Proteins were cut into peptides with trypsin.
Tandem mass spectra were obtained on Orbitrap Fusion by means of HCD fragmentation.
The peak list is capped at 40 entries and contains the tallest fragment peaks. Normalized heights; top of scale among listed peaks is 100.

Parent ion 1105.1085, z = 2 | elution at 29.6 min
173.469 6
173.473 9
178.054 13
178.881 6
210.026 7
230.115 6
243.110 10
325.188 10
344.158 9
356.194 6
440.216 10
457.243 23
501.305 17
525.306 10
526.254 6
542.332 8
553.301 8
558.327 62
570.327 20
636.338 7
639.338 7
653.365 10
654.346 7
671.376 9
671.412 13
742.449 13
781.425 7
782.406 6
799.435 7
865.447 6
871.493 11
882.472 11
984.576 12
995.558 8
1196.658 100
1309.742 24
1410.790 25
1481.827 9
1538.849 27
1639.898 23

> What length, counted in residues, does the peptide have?
Peptide length = 22 residues.

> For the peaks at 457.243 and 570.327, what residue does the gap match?
The residue mass of leucine or isoleucine (L/I) is 113.084, which matches the gap of 113.084.

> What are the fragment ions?
501.305 (y5), 558.327 (y6), 671.412 (y7), 742.449 (y8), 871.493 (y9), 984.576 (y10), 1196.658 (y12), 1309.742 (y13), 1410.790 (y14), 1481.827 (y15), 1538.849 (y16), 1639.898 (y17), 457.243 (b4), 570.327 (b5), 671.376 (b6), 799.435 (b8), 325.188 (b3-18), 440.216 (b4-17), 553.301 (b5-17), 653.365 (b6-18), 654.346 (b6-17), 781.425 (b8-18), 782.406 (b8-17), 882.472 (b9-18), 995.558 (b10-18), 542.332 (a5), 230.115 (internal-TQ), 243.110 (internal-QN), 344.158 (internal-TQN), 356.194 (internal-QNL), 526.254 (internal-PDIEA), 639.338 (internal-PDIEAI)

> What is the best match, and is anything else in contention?
LTQNLTGATLPDIEAIGPASVK
Conf.: 99%

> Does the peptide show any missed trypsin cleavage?
Missed cleavages: none.

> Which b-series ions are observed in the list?
b4, b5, b6 and b8.